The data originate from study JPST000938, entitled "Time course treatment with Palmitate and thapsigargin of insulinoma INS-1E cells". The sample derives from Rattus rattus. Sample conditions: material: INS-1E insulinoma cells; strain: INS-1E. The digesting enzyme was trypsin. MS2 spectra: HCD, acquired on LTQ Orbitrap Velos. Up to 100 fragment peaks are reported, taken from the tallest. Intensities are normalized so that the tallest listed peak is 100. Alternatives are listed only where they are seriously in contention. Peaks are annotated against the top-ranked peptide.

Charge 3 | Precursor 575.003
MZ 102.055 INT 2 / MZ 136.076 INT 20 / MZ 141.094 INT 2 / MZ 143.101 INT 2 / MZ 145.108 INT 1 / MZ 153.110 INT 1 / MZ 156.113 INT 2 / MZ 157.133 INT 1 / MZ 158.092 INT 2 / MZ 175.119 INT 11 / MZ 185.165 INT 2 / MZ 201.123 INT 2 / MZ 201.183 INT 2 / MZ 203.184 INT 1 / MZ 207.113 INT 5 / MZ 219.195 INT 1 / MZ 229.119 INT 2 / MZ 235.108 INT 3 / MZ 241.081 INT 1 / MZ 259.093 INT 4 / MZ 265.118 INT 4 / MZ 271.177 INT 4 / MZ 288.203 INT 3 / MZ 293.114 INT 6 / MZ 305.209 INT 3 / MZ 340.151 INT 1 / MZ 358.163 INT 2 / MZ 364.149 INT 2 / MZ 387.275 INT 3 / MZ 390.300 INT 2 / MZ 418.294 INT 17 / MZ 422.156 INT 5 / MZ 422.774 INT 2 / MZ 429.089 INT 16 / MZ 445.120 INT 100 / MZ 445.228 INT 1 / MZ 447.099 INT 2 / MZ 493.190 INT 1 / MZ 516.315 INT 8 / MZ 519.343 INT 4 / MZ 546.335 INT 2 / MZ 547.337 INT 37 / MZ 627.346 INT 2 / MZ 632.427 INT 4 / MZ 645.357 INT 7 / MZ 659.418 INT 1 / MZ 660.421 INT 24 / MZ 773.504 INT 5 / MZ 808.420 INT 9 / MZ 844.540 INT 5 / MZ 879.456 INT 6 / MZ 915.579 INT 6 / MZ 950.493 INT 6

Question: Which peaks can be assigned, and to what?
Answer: 175.119: y1 +R; 288.203: y2 +I; 387.275: y3 +V; 516.315: y4 +E; 645.357: y5 +E; 808.420: y6 +Y; 879.456: y7 +A; 950.493: y8 +A; 418.294: b1 +[+304.2054]-L; 547.337: b2 +E; 660.421: b3 +L; 773.504: b4 +L; 844.540: b5 +A; 915.579: b6 +A; 158.092: y1-NH3; 271.177: y2-NH3; 627.346: y5-H2O; 390.300: a1; 519.343: a2; 632.427: a3; 201.123: EV-CO internal; 207.113: AY-CO internal; 229.119: EV internal; 235.108: AY internal; 241.081: EE-H2O internal; 259.093: EE internal; 265.118: YE-CO internal; 293.114: YE internal; 340.151: EEV-H2O internal; 358.163: EEV internal; 364.149: AYE internal; 422.156: YEE internal; 493.190: AYEE internal; 102.055: imm E; 136.076: imm Y; 305.209: cleaved tag

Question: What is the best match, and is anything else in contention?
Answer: [+304.2054]-LELLAAYEEVIR (0.99)

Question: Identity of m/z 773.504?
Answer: m/z 773.504 is due to b4, that is, the first 4 residues (LELL), charge 1+.

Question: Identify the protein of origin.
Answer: Drebrin (Dbn1, Q07266, Rattus norvegicus), residues 11 to 22.

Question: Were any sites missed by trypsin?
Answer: No site was missed.

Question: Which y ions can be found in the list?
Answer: y1, y2, y3, y4, y5, y6, y7 and y8.